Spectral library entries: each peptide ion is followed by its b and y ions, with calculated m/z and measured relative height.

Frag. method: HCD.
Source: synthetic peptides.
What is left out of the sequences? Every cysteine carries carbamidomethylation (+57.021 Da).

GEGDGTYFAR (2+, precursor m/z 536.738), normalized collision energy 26
175.119   0.060 <y1>;
187.071   0.636 <b2>;
244.093   0.123 <b3>;
246.156   0.104 <y2>;
329.171   0.003 <y5 2+>;
357.682   0.010 <y6 2+>;
359.120   0.121 <b4>;
393.224   0.192 <y3>;
415.196   0.004 <y7 2+>;
416.141   0.017 <b5>;
443.706   0.031 <y8 2+>;
508.228   0.021 <y9 2+>;
517.189   0.025 <b6>;
556.288   0.345 <y4>;
657.336   0.131 <y5>;
680.252   0.006 <b7>;
714.357   0.448 <y6>;
827.321   0.006 <b8>;
829.384   0.172 <y7>;
886.405   1.000 <y8>;
898.358   0.003 <b9>

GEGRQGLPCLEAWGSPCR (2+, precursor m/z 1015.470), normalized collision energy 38
175.119   0.445 <y1>;
187.071   0.089 <b2>;
400.194   0.300 <b4>;
432.202   0.135 <y3>;
519.234   0.096 <y4>;
528.253   0.091 <b5>;
576.256   0.123 <y5>;
585.274   0.115 <b6>;
698.358   0.131 <b7>;
762.335   0.160 <y6>;
833.372   0.550 <y7>;
922.438   0.808 <y16 2+>;
962.415   0.133 <y8>;
1197.568   0.323 <b11>;
1268.605   0.121 <b12>;
1332.582   1.000 <y11>

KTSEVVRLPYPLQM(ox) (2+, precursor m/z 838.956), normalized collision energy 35
166.053   0.803 <y1>;
230.150   0.188 <b2>;
294.112   0.543 <y2>;
400.735   0.051 <b7 2+>;
407.196   0.085 <y3>;
446.225   0.061 <b4>;
457.277   0.109 <b8 2+>;
504.249   1.000 <y4>;
505.803   0.072 <b9 2+>;
545.293   0.111 <b5>;
587.335   0.197 <b10 2+>;
635.861   0.284 <b11 2+>;
644.361   0.146 <b6>;
692.403   0.185 <b12 2+>;
756.433   0.177 <b13 2+>;
764.365   0.085 <y6>;
800.462   0.509 <b7>;
913.547   0.239 <b8>;
1010.599   0.077 <b9>;
1033.550   0.094 <y8>;
1132.618   0.118 <y9>;
1173.663   0.839 <b10>;
1383.799   0.523 <b12>;
1447.761   0.066 <y12>